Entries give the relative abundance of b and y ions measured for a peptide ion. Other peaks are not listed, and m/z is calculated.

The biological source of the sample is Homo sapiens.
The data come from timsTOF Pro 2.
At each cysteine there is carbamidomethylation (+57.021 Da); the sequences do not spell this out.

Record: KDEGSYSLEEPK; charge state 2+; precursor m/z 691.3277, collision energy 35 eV
680.289: I = 97 "b6"
767.321: I = 94 "b7"
880.405: I = 81 "b8"
1009.447: I = 100 "b9"
1009.484: I = 9 "y9"
1138.526: I = 76 "y10"
1253.553: I = 79 "y11"

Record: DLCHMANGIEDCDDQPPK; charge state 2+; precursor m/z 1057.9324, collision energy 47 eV
341.218: I = 100 "y3"
728.285: I = 45 "b6"
974.388: I = 54 "y8"
1012.434: I = 36 "b9"
1103.431: I = 37 "y9"
1141.476: I = 50 "b10"

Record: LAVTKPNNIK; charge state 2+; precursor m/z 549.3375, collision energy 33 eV
585.336: I = 100 "y5"
713.430: I = 20 "y6"
814.478: I = 35 "y7"
838.478: I = 47 "b8"
913.547: I = 59 "y8"
984.584: I = 26 "y9"